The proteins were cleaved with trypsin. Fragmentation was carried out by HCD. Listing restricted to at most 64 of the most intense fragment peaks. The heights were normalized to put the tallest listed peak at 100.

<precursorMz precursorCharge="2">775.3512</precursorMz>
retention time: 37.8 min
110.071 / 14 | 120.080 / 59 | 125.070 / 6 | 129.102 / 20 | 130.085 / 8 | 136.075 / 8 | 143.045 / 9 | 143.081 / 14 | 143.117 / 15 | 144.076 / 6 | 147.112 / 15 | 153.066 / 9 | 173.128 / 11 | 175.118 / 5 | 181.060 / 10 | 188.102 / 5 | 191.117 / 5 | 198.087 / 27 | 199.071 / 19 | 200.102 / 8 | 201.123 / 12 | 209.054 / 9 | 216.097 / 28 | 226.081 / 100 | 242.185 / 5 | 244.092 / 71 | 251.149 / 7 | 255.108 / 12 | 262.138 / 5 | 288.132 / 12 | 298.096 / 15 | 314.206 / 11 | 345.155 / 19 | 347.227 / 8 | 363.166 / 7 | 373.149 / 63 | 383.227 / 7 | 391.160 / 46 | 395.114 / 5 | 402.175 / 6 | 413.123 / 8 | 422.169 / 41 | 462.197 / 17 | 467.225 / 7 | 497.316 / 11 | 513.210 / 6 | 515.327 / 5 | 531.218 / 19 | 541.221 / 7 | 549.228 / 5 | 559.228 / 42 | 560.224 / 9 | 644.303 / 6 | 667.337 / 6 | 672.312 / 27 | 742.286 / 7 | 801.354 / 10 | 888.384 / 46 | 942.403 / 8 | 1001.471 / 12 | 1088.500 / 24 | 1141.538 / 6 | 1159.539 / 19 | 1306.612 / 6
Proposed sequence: [Carbamidomethyl]-GTFADLSELHC[Carbamidomethyl]DK
Confidence in the match: tentative, 45%
Other possibilities: none of these (tentative, 55%)
Neutral mass: 1548.688 Da
Marked peaks:
110.071 / 14 (imm. H) | 120.080 / 59 (imm. F) | 125.070 / 6 (?) | 129.102 / 20 (y_1-H2O) | 130.085 / 8 (y_1-NH3) | 136.075 / 8 (?) | 143.045 / 9 (?) | 143.081 / 14 (?) | 143.117 / 15 (?) | 144.076 / 6 (?) | 147.112 / 15 (y_1) | 153.066 / 9 (?) | 173.128 / 11 (?) | 175.118 / 5 (?) | 181.060 / 10 (?) | 188.102 / 5 (a_2) | 191.117 / 5 (?) | 198.087 / 27 (b_2-H2O) | 199.071 / 19 (?) | 200.102 / 8 (?) | 201.123 / 12 (?) | 209.054 / 9 (?) | 216.097 / 28 (b_2) | 226.081 / 100 (?) | 242.185 / 5 (?) | 244.092 / 71 (?) | 251.149 / 7 (?) | 255.108 / 12 (?) | 262.138 / 5 (y_2) | 288.132 / 12 (?) | 298.096 / 15 (?) | 314.206 / 11 (?) | 345.155 / 19 (b_3-H2O) | 347.227 / 8 (?) | 363.166 / 7 (b_3) | 373.149 / 63 (?) | 383.227 / 7 (?) | 391.160 / 46 (?) | 395.114 / 5 (?) | 402.175 / 6 (?) | 413.123 / 8 (int HC[Carbamidomethyl]D) | 422.169 / 41 (y_3) | 462.197 / 17 (?) | 467.225 / 7 (int SELH) | 497.316 / 11 (?) | 513.210 / 6 (?) | 515.327 / 5 (?) | 531.218 / 19 (b_5-H2O) | 541.221 / 7 (y_4-H2O) | 549.228 / 5 (b_5) | 559.228 / 42 (y_4) | 560.224 / 9 (?) | 644.303 / 6 (b_6-H2O) | 667.337 / 6 (?) | 672.312 / 27 (y_5) | 742.286 / 7 (?) | 801.354 / 10 (y_6) | 888.384 / 46 (y_7) | 942.403 / 8 (?) | 1001.471 / 12 (y_8) | 1088.500 / 24 (?) | 1141.538 / 6 (?) | 1159.539 / 19 (?) | 1306.612 / 6 (?)